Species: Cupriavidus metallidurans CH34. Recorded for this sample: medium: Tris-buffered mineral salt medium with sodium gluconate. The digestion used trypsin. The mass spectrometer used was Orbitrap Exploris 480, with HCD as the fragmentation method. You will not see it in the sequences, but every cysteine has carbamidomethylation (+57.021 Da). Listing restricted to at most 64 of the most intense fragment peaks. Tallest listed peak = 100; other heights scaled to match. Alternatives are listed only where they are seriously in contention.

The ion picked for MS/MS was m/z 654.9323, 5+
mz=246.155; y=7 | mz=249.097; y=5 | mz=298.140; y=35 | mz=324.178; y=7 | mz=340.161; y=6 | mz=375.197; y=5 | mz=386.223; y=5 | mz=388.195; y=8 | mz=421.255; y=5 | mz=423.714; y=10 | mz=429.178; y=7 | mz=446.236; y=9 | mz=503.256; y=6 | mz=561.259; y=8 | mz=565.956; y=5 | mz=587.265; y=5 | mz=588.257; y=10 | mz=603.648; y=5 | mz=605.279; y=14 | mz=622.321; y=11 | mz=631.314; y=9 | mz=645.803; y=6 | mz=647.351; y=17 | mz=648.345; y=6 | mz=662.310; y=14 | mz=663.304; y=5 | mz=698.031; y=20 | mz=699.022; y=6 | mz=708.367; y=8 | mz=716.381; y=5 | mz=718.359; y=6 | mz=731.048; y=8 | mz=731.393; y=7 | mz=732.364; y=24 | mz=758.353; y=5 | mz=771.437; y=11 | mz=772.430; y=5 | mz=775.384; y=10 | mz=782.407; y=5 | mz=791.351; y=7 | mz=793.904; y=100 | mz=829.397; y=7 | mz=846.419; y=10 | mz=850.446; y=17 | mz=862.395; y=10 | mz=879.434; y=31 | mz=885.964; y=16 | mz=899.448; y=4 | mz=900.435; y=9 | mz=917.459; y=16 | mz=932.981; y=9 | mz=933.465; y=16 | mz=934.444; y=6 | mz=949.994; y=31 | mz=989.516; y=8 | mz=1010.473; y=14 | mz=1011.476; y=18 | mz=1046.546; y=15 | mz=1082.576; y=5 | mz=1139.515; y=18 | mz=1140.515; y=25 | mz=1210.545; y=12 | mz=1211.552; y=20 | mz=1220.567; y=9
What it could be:
1. TFRPSEQLDRPHVMLGLNVFAAETDAEAR - confident, 99%
Modified residues: none; Chemical formula: C142H224N42O45S; Calculated monoisotopic mass: 3269.6251 Da; Explained intensity: 26%; Bond coverage: 15 of 28; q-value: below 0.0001; Organism: Cupriavidus metallidurans; Precursor neutral mass: 3269.625 Da
Fragment assignments:
mz=246.155; y=7; label=y(2) | mz=249.097; y=5; label=? | mz=298.140; y=35; label=? | mz=324.178; y=7; label=? | mz=340.161; y=6; label=? | mz=375.197; y=5; label=y(3) | mz=386.223; y=5; label=? | mz=388.195; y=8; label=b(3)-NH3 | mz=421.255; y=5; label=? | mz=423.714; y=10; label=b(7)^2 | mz=429.178; y=7; label=? | mz=446.236; y=9; label=y(4) | mz=503.256; y=6; label=? | mz=561.259; y=8; label=y(5) | mz=565.956; y=5; label=? | mz=587.265; y=5; label=? | mz=588.257; y=10; label=? | mz=603.648; y=5; label=? | mz=605.279; y=14; label=? | mz=622.321; y=11; label=b(16)^3 | mz=631.314; y=9; label=? | mz=645.803; y=6; label=? | mz=647.351; y=17; label=? | mz=648.345; y=6; label=? | mz=662.310; y=14; label=y(6) | mz=663.304; y=5; label=? | mz=698.031; y=20; label=b(18)^3 | mz=699.022; y=6; label=? | mz=708.367; y=8; label=? | mz=716.381; y=5; label=? | mz=718.359; y=6; label=b(6) | mz=731.048; y=8; label=b(19)^3 | mz=731.393; y=7; label=? | mz=732.364; y=24; label=y(14)^2 | mz=758.353; y=5; label=? | mz=771.437; y=11; label=? | mz=772.430; y=5; label=? | mz=775.384; y=10; label=? | mz=782.407; y=5; label=b(13)^2 | mz=791.351; y=7; label=y(7) | mz=793.904; y=100; label=? | mz=829.397; y=7; label=b(7)-NH3 | mz=846.419; y=10; label=b(7) | mz=850.446; y=17; label=? | mz=862.395; y=10; label=y(8) | mz=879.434; y=31; label=? | mz=885.964; y=16; label=? | mz=899.448; y=4; label=? | mz=900.435; y=9; label=? | mz=917.459; y=16; label=? | mz=932.981; y=9; label=b(16)^2 | mz=933.465; y=16; label=? | mz=934.444; y=6; label=? | mz=949.994; y=31; label=? | mz=989.516; y=8; label=b(17)^2 | mz=1010.473; y=14; label=? | mz=1011.476; y=18; label=? | mz=1046.546; y=15; label=b(18)^2 | mz=1082.576; y=5; label=? | mz=1139.515; y=18; label=? | mz=1140.515; y=25; label=? | mz=1210.545; y=12; label=? | mz=1211.552; y=20; label=? | mz=1220.567; y=9; label=?
Likely interfering peptide: QHPGNALGAALPLRPEDMTPEFVR (4+, m/z 654.84): 421.255 y(3), 605.279 b(6), 647.351 y(5), 775.384 b(8), 879.434 y(7), 917.459 b(10), 1220.567 y(10)